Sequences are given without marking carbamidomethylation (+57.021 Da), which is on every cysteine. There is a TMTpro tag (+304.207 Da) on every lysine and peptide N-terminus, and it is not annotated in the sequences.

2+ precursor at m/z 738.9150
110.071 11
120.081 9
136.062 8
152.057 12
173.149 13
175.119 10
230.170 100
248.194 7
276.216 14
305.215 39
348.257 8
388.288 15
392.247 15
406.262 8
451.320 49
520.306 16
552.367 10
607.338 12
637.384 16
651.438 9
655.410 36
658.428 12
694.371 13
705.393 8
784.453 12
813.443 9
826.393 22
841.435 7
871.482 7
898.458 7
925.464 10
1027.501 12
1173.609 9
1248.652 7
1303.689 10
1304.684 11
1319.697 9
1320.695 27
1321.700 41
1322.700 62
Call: TMSSDVTK
Assignment confidence: near certain
Alternatives: none
PTMs: only the fixed ones; Elemental formula: C50[13C]14H111N11[15N]4O21S; Theoretical neutral mass: 1475.8151 Da; Error: +0.3 ppm; Bond coverage: 4 of 7; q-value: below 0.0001; Source protein: Transmembrane protein 102 (TMEM102, Q8N9M5); Position in protein: 234-241; Organism: Homo sapiens; Precursor neutral mass: 1475.815 Da
Explained peaks:
110.071 11 n/a
120.081 9 n/a
136.062 8 n/a
152.057 12 n/a
173.149 13 n/a
175.119 10 n/a
230.170 100 n/a
248.194 7 n/a
276.216 14 n/a
305.215 39 intact tag
348.257 8 n/a
388.288 15 n/a
392.247 15 n/a
406.262 8 b1
451.320 49 y1
520.306 16 n/a
552.367 10 y2
607.338 12 n/a
637.384 16 n/a
651.438 9 y3
655.410 36 n/a
658.428 12 n/a
694.371 13 n/a
705.393 8 n/a
784.453 12 n/a
813.443 9 n/a
826.393 22 b5
841.435 7 n/a
871.482 7 n/a
898.458 7 n/a
925.464 10 b6
1027.501 12 n/a
1173.609 9 n/a
1248.652 7 n/a
1303.689 10 n/a
1304.684 11 n/a
1319.697 9 n/a
1320.695 27 n/a
1321.700 41 n/a
1322.700 62 n/a

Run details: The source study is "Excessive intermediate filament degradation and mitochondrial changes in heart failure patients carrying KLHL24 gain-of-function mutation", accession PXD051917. Sample from Homo sapiens. enzyme=trypsin. Data were collected with HCD fragmentation on Orbitrap Exploris 480.